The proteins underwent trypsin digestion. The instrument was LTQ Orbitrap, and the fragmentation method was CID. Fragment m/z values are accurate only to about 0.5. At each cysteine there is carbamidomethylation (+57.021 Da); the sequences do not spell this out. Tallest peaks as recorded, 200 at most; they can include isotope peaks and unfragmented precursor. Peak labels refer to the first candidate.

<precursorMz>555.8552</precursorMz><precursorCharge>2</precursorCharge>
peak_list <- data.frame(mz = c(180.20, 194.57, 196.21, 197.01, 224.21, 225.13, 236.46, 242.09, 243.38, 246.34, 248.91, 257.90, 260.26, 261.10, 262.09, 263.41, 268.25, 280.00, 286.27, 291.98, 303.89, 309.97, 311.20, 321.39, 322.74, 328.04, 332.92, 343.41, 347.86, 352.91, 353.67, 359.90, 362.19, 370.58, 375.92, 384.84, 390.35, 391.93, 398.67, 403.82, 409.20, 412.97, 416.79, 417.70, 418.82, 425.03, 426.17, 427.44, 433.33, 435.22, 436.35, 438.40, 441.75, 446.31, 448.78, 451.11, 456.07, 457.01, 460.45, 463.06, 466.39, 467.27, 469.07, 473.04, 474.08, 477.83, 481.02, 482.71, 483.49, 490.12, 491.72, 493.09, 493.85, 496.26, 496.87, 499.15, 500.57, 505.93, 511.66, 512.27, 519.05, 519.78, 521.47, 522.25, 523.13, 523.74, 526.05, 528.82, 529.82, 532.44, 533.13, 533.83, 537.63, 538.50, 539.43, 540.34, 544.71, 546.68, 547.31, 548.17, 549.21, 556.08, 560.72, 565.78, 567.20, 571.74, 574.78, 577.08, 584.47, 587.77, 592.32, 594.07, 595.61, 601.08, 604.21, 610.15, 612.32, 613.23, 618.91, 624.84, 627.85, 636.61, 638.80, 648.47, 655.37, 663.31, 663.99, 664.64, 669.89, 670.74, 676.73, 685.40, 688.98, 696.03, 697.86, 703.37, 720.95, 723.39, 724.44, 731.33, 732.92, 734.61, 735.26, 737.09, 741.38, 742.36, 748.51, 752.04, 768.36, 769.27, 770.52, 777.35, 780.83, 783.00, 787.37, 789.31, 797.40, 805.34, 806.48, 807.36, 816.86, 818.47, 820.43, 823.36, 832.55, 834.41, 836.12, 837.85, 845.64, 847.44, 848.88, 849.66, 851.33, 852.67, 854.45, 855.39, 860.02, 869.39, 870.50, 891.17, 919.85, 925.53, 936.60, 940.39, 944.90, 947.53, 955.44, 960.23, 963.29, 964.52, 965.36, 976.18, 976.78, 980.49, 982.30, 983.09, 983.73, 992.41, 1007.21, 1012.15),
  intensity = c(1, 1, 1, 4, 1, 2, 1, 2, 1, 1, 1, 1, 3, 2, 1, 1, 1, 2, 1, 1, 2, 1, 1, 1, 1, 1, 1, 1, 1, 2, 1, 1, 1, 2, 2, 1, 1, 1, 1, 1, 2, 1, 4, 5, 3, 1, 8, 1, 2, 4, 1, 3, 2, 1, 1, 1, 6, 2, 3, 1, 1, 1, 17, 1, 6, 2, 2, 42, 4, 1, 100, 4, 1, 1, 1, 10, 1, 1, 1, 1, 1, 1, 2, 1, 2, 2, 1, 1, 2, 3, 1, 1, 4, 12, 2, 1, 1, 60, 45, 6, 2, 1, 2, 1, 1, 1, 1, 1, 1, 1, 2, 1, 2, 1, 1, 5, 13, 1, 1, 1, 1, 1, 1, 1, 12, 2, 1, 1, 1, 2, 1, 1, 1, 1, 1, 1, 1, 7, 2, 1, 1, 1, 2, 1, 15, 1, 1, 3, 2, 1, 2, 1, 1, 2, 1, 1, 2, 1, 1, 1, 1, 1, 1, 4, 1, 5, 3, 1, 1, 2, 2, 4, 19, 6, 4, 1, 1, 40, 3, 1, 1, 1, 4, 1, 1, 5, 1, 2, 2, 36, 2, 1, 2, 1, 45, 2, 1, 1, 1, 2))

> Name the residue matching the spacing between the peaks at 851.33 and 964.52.
It works out to 113.19, which fits leucine or isoleucine (L/I) (residue mass 113.08).

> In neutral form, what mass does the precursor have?
1109.696 Da, the result of (m/z minus 1.00728) times 2.

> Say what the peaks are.
m/z 612.32: y5
m/z 741.38: y6 +E
m/z 869.39: y7 +Q
m/z 435.22: y7++
m/z 982.30: y8 +L
m/z 491.72: y8++
m/z 499.15: b4
m/z 655.37: b5 +R
m/z 851.33: b7 +PV
m/z 964.52: b8 +I
m/z 723.39: y6-H2O
m/z 834.41: b7-NH3
m/z 947.53: b8-NH3
m/z 823.36: a7
m/z 426.17: b7++ or y7-H2O++
m/z 482.71: b8++ or y8-H2O++
m/z 546.68: prec-H2O++
m/z 613.23: y5 M+1
m/z 724.44: y6-H2O M+1
m/z 742.36: y6 M+1
m/z 870.50: y7 M+1
m/z 965.36: b8 M+1

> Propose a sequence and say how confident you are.
KLQERPVIK
Assignment confidence: confident

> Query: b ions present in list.
b4, b5, b7 and b8.